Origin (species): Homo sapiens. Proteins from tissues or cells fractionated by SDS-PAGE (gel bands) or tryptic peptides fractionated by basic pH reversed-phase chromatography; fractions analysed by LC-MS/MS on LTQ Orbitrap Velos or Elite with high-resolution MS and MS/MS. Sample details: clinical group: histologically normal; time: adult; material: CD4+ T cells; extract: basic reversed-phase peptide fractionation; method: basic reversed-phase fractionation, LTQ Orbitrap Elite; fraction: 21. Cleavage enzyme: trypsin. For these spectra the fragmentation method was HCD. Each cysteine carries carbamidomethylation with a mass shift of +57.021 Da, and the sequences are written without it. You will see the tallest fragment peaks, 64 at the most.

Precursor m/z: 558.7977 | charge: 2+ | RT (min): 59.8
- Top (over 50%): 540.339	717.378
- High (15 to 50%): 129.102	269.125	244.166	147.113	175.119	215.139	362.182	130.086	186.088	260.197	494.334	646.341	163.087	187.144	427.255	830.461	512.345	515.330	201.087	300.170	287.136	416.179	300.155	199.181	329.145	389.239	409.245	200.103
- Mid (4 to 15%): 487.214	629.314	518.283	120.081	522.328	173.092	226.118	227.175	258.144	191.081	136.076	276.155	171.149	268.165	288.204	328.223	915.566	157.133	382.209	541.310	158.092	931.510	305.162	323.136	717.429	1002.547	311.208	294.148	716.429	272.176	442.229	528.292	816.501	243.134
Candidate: (carb)-AATLAQELEK, 99%
Modifications: carbamylation on the N-terminus
Calculated mass: 1115.5823 Da
Intensity explained: 38%
Bond coverage: 9 of 9
Protein match: Structural maintenance of chromosomes protein 1A (SMC1A, Q14683)
Species: Homo sapiens
Neutral mass: 1115.581 Da
Order not shown by the fragments: none
Peak identities: 147.113 y1+; 276.155 y2+; 389.239 y3+; 518.283 y4+; 646.341 y5+; 717.378 y6+; 830.461 y7+; 931.510 y8+; 1002.547 y9+; 186.088 b2+; 287.136 b3+; 129.102 y1-H2O+; 130.086 y1-NH3+; 258.144 y2-H2O+; 629.314 y5-NH3+; 269.125 b3-H2O+; 382.209 b4-H2O+; 158.092 a2+; 329.145 internal-AQE; 442.229 internal-LAQE